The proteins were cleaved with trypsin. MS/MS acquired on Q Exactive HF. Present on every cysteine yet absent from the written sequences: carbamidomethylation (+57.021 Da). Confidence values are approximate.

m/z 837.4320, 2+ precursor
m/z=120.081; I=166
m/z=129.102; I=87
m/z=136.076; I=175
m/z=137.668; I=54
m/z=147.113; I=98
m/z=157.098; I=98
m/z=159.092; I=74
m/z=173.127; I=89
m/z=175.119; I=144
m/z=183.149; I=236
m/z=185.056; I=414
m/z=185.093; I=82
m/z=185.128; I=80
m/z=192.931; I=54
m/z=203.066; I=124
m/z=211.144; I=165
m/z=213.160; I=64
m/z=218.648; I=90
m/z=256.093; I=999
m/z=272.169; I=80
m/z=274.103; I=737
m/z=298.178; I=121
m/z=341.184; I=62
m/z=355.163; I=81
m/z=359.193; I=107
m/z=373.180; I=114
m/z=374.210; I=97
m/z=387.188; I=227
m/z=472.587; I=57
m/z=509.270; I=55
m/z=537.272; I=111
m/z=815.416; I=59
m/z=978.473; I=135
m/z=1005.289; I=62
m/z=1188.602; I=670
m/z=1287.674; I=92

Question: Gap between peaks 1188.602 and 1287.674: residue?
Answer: The separation is 99.072, consistent with valine (V) at residue mass 99.068.

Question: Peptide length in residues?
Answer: Residues: 14.

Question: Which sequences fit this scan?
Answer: DSAIVPLYYYVNTR
Assignment confidence: 0.99

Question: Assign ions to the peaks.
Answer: 136.08 imm(Y), 175.12 y1, 183.15 PL-CO internal, 185.06 b2-H2O, 185.13 AI internal, 203.07 b2, 211.14 PL internal, 213.16 IV internal, 256.09 b3-H2O, 274.10 b3, 359.19 a4, 373.18 y3-NH3, 374.21 PLY internal, 387.19 b4, 537.27 y8-H2O²⁺, 815.42 y6, 978.47 y7, 1188.60 y9, 1287.67 y10